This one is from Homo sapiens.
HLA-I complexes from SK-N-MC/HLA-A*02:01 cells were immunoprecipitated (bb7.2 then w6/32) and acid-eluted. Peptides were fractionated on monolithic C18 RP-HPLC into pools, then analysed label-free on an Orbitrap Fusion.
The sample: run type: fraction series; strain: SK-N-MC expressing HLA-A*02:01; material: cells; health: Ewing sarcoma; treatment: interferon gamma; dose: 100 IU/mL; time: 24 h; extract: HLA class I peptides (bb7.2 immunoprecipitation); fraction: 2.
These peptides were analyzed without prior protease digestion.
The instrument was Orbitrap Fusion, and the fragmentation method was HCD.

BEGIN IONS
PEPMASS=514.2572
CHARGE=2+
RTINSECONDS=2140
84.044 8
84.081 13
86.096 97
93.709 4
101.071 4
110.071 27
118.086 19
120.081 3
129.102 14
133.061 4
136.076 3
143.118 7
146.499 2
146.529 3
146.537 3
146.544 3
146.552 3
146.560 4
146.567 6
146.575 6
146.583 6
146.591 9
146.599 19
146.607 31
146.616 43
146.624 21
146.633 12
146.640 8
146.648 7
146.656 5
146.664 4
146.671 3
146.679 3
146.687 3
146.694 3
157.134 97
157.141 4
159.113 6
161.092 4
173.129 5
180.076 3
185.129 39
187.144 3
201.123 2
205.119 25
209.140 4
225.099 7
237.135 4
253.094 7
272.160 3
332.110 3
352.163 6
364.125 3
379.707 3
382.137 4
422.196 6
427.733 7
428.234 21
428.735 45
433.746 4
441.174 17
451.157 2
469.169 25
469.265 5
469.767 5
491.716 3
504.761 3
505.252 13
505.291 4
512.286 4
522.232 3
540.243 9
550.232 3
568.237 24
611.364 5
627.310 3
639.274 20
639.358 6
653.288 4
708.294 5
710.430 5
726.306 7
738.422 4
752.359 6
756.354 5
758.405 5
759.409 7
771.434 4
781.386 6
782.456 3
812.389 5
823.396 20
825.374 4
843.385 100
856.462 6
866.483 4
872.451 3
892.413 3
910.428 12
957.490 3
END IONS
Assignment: AISEDHVASV (confident)
Mods: none
Molecular formula: C43H70N12O17
Calculated monoisotopic mass: 1026.4982 Da
Precursor mass error: +1.6 ppm
Source protein: Echinoderm microtubule-associated protein-like 4 (EML4, Q9HC35)
Taxon: Homo sapiens
Precursor neutral mass: 1026.500 Da
Identified fragments:
118.086: y1
205.119: y2
512.286: y5
627.310: y6
756.354: y7
843.385: y8
422.196: y8 2+
185.129: b2
272.160: b3
653.288: b6
752.359: b7
823.396: b8
910.428: b9
825.374: y8-H2O
892.413: b9-H2O
157.134: a2
505.252: parent-H2O 2+
173.129: IS-CO internal
201.123: IS internal
209.140: HV-CO internal
225.099: DH-CO internal
237.135: HV internal
253.094: DH internal
332.110: SED internal
352.163: DHV internal
364.125: EDH-H2O internal
382.137: EDH internal
469.169: SEDH internal
84.044: imm(E-H2O)
86.096: imm(L/I)
110.071: imm(H)